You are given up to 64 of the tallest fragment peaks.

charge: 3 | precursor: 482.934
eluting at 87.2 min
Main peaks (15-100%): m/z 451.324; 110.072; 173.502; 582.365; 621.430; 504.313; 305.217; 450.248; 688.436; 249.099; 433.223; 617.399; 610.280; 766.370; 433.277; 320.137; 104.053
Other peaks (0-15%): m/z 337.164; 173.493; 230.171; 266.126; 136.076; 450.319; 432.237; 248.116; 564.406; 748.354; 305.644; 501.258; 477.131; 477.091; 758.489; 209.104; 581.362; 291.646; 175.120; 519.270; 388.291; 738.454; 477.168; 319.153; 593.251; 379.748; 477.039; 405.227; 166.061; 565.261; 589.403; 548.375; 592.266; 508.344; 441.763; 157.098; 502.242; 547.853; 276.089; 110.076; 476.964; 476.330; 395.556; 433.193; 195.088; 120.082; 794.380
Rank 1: QHALC[Carbamidomethyl]VGVMK[TMTpro], 0.99
Modifications: carbamidomethylation on C5 and a TMTpro tag on K10 | Backbone bonds with an ion: 8 of 9 | Protein match: Malignant T-cell-amplified sequence 1 (Mcts1, Q9DB27) | Location: 140-149 | Measured neutral mass: 1445.780 Da | Order not fixed by the main ion series: Q1-H2
Assignments:
mz,ion
104.053,immonium M
110.072,immonium H
157.098,int VG
209.104,int HA
248.116,b2-H2O
249.099,b2-NH3
266.126,b2
305.217,intact tag
305.644,b5²⁺
319.153,b3-H2O
320.137,b3-NH3
337.164,b3
432.237,b4-H2O
433.223,b8²⁺
450.248,b4
451.324,y1
582.365,y2
592.266,b5-H2O
593.251,b5-NH3
610.280,b5
738.454,y4
748.354,b7-H2O
766.370,b7

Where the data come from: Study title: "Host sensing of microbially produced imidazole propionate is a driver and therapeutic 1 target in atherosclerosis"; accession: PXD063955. The origin of the sample is Mus musculus. Digestion: trypsin. Measured on Orbitrap Fusion (HCD).